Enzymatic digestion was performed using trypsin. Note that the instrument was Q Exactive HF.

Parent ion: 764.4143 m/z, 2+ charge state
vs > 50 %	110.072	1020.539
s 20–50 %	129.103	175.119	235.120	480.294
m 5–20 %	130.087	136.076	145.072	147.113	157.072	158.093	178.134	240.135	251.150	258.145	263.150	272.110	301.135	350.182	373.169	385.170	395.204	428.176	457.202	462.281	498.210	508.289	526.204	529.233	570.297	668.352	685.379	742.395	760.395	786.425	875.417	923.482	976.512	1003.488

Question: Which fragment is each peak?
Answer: imm. H 110.072 | y8 1020.539 | a5 480.294 | int HP 235.120 | y1 175.119 | y5 685.379 | b5 508.289 | imm. Y 136.076 | b3 258.145 | y7 923.482 | y6 786.425 | b3-H2O 240.135 | int GSLH 395.204 | int LH 251.150 | y5-NH3 668.352 | b7 742.395 | y9-H2O++ 570.297 | y1-NH3 158.093

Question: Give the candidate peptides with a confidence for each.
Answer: {"LGSLHPHTPYHIR": "confident, 99%"}

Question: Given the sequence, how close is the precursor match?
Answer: The mass error is +2.2 ppm, as the calculated m/z is 764.4126.

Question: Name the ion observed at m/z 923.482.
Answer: m/z 923.482 is labelled y7, which refers to the last 7 residues (HTPYHIR), charge 1+.

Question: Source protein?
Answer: Tyrosine-protein kinase receptor UFO (AXL, P30530), residues 296 to 308.